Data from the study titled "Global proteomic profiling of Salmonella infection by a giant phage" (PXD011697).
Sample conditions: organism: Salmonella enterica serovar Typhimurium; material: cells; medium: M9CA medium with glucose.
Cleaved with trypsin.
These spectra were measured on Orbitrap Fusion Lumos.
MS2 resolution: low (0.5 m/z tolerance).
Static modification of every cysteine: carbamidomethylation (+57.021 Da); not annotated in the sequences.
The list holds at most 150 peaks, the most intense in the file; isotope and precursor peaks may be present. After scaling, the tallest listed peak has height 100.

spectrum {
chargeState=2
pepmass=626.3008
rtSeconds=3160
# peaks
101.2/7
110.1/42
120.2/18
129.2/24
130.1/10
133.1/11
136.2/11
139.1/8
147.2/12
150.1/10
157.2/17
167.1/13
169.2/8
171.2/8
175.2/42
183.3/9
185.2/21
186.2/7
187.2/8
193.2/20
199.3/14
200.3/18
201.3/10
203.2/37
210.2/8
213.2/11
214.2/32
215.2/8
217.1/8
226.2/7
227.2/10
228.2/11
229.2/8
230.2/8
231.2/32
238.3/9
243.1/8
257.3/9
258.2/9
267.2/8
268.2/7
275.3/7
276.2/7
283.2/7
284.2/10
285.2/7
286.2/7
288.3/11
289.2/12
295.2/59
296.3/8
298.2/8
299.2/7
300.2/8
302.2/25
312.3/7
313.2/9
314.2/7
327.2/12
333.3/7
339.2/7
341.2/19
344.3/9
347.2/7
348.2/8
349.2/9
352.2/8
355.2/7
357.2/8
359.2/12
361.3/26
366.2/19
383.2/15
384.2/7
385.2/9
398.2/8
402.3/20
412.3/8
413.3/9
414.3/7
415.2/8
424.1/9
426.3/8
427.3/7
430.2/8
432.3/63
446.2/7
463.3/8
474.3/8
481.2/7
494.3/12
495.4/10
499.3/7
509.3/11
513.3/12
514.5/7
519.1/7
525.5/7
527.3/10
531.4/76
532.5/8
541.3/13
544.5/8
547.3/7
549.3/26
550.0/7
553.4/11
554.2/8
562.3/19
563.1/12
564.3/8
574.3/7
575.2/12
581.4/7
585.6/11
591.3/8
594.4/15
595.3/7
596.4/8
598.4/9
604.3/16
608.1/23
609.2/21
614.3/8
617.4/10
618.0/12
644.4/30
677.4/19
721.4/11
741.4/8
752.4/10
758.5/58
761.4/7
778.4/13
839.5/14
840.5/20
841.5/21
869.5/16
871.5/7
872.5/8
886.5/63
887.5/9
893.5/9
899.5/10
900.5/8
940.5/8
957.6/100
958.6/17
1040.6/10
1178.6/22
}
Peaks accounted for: 175.2 -> y1 +R, 361.3 -> y2 +W, 432.3 -> y3 +A, 531.4 -> y4 +V, 644.4 -> y5 +I, 758.5 -> y6 +N, 886.5 -> y7 +Q, 957.6 -> y8 +A, 295.2 -> b2 +M(ox)M(ox), 366.2 -> b3 +A, 494.3 -> b4 +Q, 721.4 -> b6 +NI, 157.2 -> y1-H2O, 415.2 -> y3-NH3, 513.3 -> y4-H2O, 869.5 -> y7-NH3, 940.5 -> y8-NH3, 348.2 -> b3-H2O, 591.3 -> b5-NH3, 120.2 -> a1, 267.2 -> a2, 617.4 -> precursor-H2O 2+, 532.5 -> y4 iso1, 887.5 -> y7 iso1, 958.6 -> y8 iso1
Possible sequences:
#1 M(ox)M(ox)AQNIVAWR - 0.99
Modifications: oxidation on M1 and oxidation on M2; Elemental formula: C53H86N16O15S2; Calculated monoisotopic mass: 1250.5900 Da; Precursor mass error: -2.4 ppm; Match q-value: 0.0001; Neutral mass: 1250.587 Da